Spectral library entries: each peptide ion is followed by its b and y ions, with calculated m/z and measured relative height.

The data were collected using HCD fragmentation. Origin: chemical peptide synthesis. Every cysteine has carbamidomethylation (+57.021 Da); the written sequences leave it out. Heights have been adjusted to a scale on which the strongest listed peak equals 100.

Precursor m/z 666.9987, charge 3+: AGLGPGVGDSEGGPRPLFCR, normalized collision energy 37
[129.0659,2.0] (b2)
[175.1190,14.0] (y1)
[242.1499,6.0] (b3)
[299.1714,4.0] (b4)
[335.1496,3.0] (y2)
[473.2580,3.0] (y7^2)
[482.2180,2.0] (y3)
[501.7687,1.0] (y8^2)
[530.2795,23.0] (y9^2)
[594.8008,2.0] (y10^2)
[595.3021,2.0] (y4)
[638.3168,62.0] (y11^2)
[692.3549,15.0] (y5)
[695.8303,10.0] (y12^2)
[724.3410,100.0] (y13^2)
[773.8752,27.0] (y14^2)
[802.3859,66.0] (y15^2)
[850.9123,43.0] (y16^2)
[879.4230,28.0] (y17^2)
[935.9651,1.0] (y18^2)

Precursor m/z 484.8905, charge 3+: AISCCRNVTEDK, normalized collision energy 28
[147.1128,2.0] (y1)
[185.1284,6.0] (b2)
[262.1397,4.0] (y2)
[492.2300,2.0] (y4)
[511.2402,2.0] (y8^2)
[591.2555,4.0] (y9^2)
[634.7715,100.0] (y10^2)
[691.3136,4.0] (y11^2)

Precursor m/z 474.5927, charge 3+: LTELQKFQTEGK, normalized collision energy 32
[147.1128,16.0] (y1)
[204.1343,83.0] (y2)
[215.1390,73.0] (b2)
[333.1768,16.0] (y3)
[344.1816,18.0] (b3)
[419.2269,16.0] (y7^2)
[434.2245,48.0] (y4)
[483.2562,14.0] (y8^2)
[539.7982,59.0] (y9^2)
[562.2831,26.0] (y5)
[604.3195,52.0] (y10^2)
[654.8433,83.0] (y11^2)
[709.3515,100.0] (y6)
[837.4465,80.0] (y7)
[965.5051,32.0] (y8)
[1078.5891,18.0] (y9)

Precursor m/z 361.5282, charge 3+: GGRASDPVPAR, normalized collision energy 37
[172.1080,8.0] (y3^2)
[175.1190,76.0] (y1)
[246.1561,15.0] (y2)
[271.1513,11.0] (b3)
[321.1537,2.0] (b7^2)
[342.1884,3.0] (b4)
[343.2088,100.0] (y3)
[429.2205,11.0] (b5)
[442.2773,2.0] (y4)
[539.3300,3.0] (y5)
[544.2474,76.0] (b6)
[641.3002,17.0] (b7)

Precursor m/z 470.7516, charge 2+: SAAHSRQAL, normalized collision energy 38
[132.1019,10.0] (y1)
[159.0764,56.0] (b2)
[203.1390,3.0] (y2)
[230.1135,4.0] (b3)
[305.6564,5.0] (b6^2)
[356.1985,44.0] (y6^2)
[367.1725,5.0] (b4)
[369.6857,9.0] (b7^2)
[391.7170,8.0] (y7^2)
[405.2043,4.0] (b8^2)
[427.2356,4.0] (y8^2)
[487.2987,10.0] (y4)
[574.3307,100.0] (y5)
[610.3056,6.0] (b6)
[711.3896,51.0] (y6)
[782.4268,40.0] (y7)
[853.4639,4.0] (y8)

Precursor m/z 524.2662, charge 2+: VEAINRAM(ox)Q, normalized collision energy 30
[147.0764,14.0] (y1)
[229.1183,79.0] (b2)
[294.1118,9.0] (y2)
[300.1554,36.0] (b3)
[365.1489,3.0] (y3)
[374.6922,3.0] (y6^2)
[410.2107,4.0] (y7^2)
[413.2395,2.0] (b4)
[451.2317,2.0] (b8^2)
[474.7320,3.0] (y8^2)
[521.2501,6.0] (y4)
[635.2930,49.0] (y5)
[683.3835,6.0] (b6)
[748.3770,30.0] (y6)
[754.4206,6.0] (b7)
[819.4141,100.0] (y7)
[901.4560,10.0] (b8)
[948.4567,18.0] (y8)

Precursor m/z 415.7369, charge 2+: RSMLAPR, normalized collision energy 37
[175.1190,100.0] (y1)
[272.1717,9.0] (y2)
[343.2088,6.0] (y3)
[375.1809,9.0] (b3)
[456.2929,7.0] (y4)
[488.2650,25.0] (b4)
[559.3021,38.0] (b5)
[587.3334,12.0] (y5)
[674.3654,35.0] (y6)

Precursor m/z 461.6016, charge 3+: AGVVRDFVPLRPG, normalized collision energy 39
[129.0659,4.0] (b2)
[173.0921,13.0] (y2)
[228.1343,7.0] (b3)
[270.1686,14.0] (y5^2)
[327.2027,2.0] (b4)
[329.1932,7.0] (y3)
[442.2773,28.0] (y4)
[483.3038,5.0] (b5)
[539.3300,100.0] (y5)
[578.3353,6.0] (y10^2)
[598.3307,38.0] (b6)
[627.8695,4.0] (y11^2)
[638.3984,3.0] (y6)
[656.3802,10.0] (y12^2)
[745.3992,24.0] (b7)
[785.4669,3.0] (y7)
[844.4676,2.0] (b8)
[900.4938,2.0] (y8)

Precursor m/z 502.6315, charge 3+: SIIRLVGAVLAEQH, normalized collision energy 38
[156.0768,100.0] (y1)
[201.1234,12.0] (b2)
[235.6579,3.0] (b4^2)
[284.1353,16.0] (y2)
[292.2000,2.0] (b5^2)
[299.1532,2.0] (y5^2)
[370.2449,2.0] (b7^2)
[413.1779,17.0] (y3)
[470.3085,15.0] (b4)
[484.2150,61.0] (y4)
[583.3926,11.0] (b5)
[597.2991,37.0] (y5)
[653.3855,7.0] (y12^2)
[682.4610,7.0] (b6)
[696.3675,4.0] (y6)
[739.4825,31.0] (b7)
[810.5196,86.0] (b8)
[824.4261,2.0] (y8)
[909.5880,35.0] (b9)

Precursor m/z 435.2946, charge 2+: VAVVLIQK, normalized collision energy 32
[147.1128,9.0] (y1)
[171.1128,100.0] (b2)
[270.1812,39.0] (b3)
[275.1714,49.0] (y2)
[300.7076,1.0] (y5^2)
[369.2496,2.0] (b4)
[388.2554,44.0] (y3)
[482.3337,1.0] (b5)
[501.3395,63.0] (y4)
[600.4079,67.0] (y5)
[699.4763,71.0] (y6)
[770.5134,45.0] (y7)

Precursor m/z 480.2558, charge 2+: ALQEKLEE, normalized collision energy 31
[148.0604,77.9] (y1)
[185.1284,88.3] (b2)
[277.1030,9.1] (y2)
[313.1870,19.5] (b3)
[444.7373,14.3] (y7^2)
[518.2820,71.4] (y4)
[647.3246,89.6] (y5)
[683.4086,26.0] (b6)
[775.3832,100.0] (y6)

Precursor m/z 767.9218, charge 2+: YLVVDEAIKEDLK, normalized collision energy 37
[147.1128,12.0] (y1)
[260.1969,20.0] (y2)
[277.1547,100.0] (b2)
[375.2238,7.0] (y3)
[376.2231,18.0] (b3)
[473.2662,2.0] (y8^2)
[504.2664,15.0] (y4)
[530.7797,2.0] (y9^2)
[580.3139,3.0] (y10^2)
[580.8135,2.0] (b10^2)
[629.8481,3.0] (y11^2)
[632.3614,28.0] (y5)
[745.4454,11.0] (y6)
[816.4825,13.0] (y7)
[945.5251,11.0] (y8)
[1060.5521,25.0] (y9)
[1159.6205,22.0] (y10)
[1160.6198,9.0] (b10)
[1258.6890,12.0] (y11)
[1275.6467,2.0] (b11)